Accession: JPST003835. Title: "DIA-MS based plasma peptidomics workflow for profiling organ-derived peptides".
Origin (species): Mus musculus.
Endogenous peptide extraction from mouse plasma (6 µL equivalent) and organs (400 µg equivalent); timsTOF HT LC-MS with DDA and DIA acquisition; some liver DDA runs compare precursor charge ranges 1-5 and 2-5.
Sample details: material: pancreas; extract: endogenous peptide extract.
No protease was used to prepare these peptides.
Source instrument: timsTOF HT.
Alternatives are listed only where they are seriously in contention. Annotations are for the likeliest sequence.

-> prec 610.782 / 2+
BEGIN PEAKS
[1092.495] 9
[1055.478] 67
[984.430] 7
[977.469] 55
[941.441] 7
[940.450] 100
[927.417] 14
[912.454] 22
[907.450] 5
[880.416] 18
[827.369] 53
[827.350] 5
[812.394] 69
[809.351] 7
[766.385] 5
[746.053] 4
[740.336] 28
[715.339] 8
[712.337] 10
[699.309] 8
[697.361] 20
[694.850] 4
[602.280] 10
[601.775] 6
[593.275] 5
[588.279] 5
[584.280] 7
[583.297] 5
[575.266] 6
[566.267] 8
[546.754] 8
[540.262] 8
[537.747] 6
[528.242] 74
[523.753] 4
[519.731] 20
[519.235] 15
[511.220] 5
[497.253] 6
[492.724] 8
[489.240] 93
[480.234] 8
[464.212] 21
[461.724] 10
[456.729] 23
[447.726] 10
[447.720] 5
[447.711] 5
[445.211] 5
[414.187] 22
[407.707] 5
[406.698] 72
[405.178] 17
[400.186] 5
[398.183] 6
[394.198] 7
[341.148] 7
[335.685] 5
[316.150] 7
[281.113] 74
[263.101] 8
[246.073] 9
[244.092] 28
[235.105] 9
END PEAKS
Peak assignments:
b3: 244.092
y2-H2O: 263.101
y2: 281.113
internal-SLD: 316.150
b4: 341.148
y3: 394.198
b8-H2O++: 405.178
b8++: 414.187
b9-H2O++: 461.724
y8-H2O++: 480.234
y8++: 489.240
b10-H2O++: 519.235
b10-NH3++: 519.731
b10++: 528.242
y9-H2O++: 537.747
y9++: 546.754
y10-H2O++: 566.267
y10++: 575.266
internal-PNRES: 584.280
b6-H2O: 593.275
prec-H2O++: 601.775
internal-PNRESL: 697.361
a7: 712.337
b7: 740.336
y6: 766.385
b8-H2O: 809.351
b8: 827.369
y7: 880.416
a9: 912.454
b9: 940.450
y8: 977.469
b10: 1055.478
y9: 1092.495
First choice: AGDPNRESLDF
Assignment confidence: high
Calculated mass: 1219.5469 Da | Explained intensity: 69% | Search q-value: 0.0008 | Taxon: Mus musculus | Neutral mass: 1219.549 Da